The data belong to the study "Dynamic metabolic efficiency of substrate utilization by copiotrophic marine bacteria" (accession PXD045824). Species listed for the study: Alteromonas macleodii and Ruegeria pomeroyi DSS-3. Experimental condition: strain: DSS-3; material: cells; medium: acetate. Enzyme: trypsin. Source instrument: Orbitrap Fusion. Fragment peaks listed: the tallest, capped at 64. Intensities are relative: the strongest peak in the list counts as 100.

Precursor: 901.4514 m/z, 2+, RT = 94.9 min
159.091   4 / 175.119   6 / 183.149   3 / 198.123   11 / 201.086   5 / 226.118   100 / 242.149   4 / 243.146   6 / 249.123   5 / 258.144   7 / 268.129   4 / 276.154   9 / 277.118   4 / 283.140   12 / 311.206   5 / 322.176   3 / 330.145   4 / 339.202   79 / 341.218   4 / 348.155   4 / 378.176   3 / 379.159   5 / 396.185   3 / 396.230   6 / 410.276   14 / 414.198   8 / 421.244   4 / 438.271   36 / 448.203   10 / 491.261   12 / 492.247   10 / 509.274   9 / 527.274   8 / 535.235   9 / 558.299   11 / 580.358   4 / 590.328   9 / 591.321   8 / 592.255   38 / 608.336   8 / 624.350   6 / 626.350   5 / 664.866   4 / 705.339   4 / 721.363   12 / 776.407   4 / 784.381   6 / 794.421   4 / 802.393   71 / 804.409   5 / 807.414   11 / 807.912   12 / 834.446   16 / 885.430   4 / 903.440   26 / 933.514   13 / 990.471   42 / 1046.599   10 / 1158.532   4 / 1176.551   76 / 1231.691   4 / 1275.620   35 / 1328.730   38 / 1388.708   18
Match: STPQLVWSTPIGSGDEK
Probability correct: 99%
Modifications: none
Calculated mass: 1800.8894 Da
Mass error: -0.6 ppm
Share of listed intensity explained: 72%
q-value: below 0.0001
Protein match: PQQ enzyme repeat family protein (SPO2329, Q5LR03)
Residues: 69-85
Residues the ladder does not order: S1-T2, P3-Q4, G14-D15, E16-K17
Assignments: 159.091 immonium W, 198.123 internal-PQ-28, 226.118 internal-PQ, 242.149 internal-QL, 258.144 a3, 268.129 b3-18, 276.154 y2, 339.202 internal-PQL, 341.218 internal-QLV, 396.185 b4-18, 414.198 b4, 438.271 internal-PQLV, 448.203 y4, 509.274 b5-18, 535.235 y5, 592.255 y6, 608.336 b6-18, 624.350 internal-PQLVW, 626.350 b6, 705.339 y7, 784.381 y8-18, 794.421 b7-18, 802.393 y8, 807.414 y15^2, 807.912 y15^2 M+1, 885.430 y9-18, 903.440 y9, 990.471 y10, 1158.532 y11-18, 1176.551 y11, 1275.620 y12, 1388.708 y13